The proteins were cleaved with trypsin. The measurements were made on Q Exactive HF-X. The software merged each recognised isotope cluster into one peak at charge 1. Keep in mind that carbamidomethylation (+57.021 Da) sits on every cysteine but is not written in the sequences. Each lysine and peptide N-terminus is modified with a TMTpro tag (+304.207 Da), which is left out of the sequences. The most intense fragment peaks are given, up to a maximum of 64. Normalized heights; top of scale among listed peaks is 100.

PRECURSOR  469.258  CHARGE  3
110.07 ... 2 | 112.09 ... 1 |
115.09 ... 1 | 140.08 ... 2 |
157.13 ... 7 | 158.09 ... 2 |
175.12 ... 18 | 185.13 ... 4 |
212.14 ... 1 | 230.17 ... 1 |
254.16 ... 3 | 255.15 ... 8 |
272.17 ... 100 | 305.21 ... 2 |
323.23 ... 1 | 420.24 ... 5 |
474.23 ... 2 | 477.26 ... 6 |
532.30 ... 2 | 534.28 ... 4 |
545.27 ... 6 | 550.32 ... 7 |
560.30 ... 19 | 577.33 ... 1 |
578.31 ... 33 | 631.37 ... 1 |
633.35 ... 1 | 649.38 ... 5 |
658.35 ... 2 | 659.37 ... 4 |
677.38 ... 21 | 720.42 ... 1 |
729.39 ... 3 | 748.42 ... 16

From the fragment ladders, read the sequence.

The 3+ precursor at m/z 469.258 corresponds to a neutral mass of 1404.752 Da.

For the y series, read from the C-terminus and start from water plus a proton (19.018):
y1 175.12: +156.10 = R
y2 272.17: +97.05 = P
y4 474.23: +202.06 = perhaps A + M, or D + S (order unknown)
y5 545.27: +71.04 = A
y6 658.35: +113.08 = L/I
y7 729.39: +71.04 = A
From the last y ion to the intact peptide (MH+): 676.37 = possibly W + W, after taking off the terminal +304.21

b ladder, read from the N-terminal end, beginning with a proton (1.007):
b1 420.24: +419.23 = D with the terminal +304.21
b2 477.26: +57.02 = G
b3 578.31: +101.05 = T
b4 677.38: +99.07 = V
b5 748.42: +71.04 = A

Combined: DGTVALA[gap 202.06]PR. These steps give only the mass of each gap. Each L may be isoleucine.

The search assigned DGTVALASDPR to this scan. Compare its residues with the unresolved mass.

202.06: SD, 202.059 by calculation
Total: 1404.753 Da calculated, 1404.752 Da from the precursor.

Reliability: near certain
Interpreted peaks:
m/z 112.09: Imm-R-NH3
m/z 157.13: int AL-CO
m/z 158.09: y1-NH3
m/z 175.12: y1
m/z 185.13: int AL
m/z 254.16: y2-H2O
m/z 255.15: y2-NH3
m/z 272.17: y2
m/z 305.21: cleaved tag
m/z 420.24: b1
m/z 474.23: y4
m/z 477.26: b2
m/z 545.27: y5
m/z 550.32: a3
m/z 560.30: b3-H2O
m/z 578.31: b3
m/z 649.38: a4
m/z 658.35: y6
m/z 659.37: b4-H2O
m/z 677.38: b4
m/z 720.42: a5
m/z 729.39: y7
m/z 748.42: b5